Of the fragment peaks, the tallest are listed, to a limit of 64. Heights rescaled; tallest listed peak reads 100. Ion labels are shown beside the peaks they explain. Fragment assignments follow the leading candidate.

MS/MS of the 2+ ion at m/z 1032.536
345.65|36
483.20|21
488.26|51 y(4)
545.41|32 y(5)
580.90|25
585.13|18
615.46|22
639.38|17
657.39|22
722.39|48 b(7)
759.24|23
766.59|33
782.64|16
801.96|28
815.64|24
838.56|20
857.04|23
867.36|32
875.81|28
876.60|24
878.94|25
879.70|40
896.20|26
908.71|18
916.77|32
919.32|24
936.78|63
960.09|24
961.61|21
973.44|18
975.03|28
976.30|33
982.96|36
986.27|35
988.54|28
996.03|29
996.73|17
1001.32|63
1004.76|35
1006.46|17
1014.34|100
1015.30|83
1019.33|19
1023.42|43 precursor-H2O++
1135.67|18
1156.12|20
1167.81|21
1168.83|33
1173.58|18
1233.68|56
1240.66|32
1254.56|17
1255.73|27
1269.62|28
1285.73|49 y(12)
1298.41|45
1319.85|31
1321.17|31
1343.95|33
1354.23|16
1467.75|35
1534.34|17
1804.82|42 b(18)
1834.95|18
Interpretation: TSEM(ox)SAVGLFPAALQGIDIK - low / NPYSSLEVGPLM(ox)RDVKNK via the M+1 peak - very low
More than one peptide fits the precursor and some of the fragments.
Measured neutral mass: 2063.057 Da

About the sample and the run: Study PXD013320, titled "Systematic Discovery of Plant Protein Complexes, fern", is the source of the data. The sample originates from Ceratopteris richardii. Experimental condition: run type: fraction series; material: frond extract; extract: native extract, size exclusion chromatography. Digestion enzyme: trypsin. The peptides were measured on Orbitrap Fusion. Fragment m/z values are accurate only to about 0.5.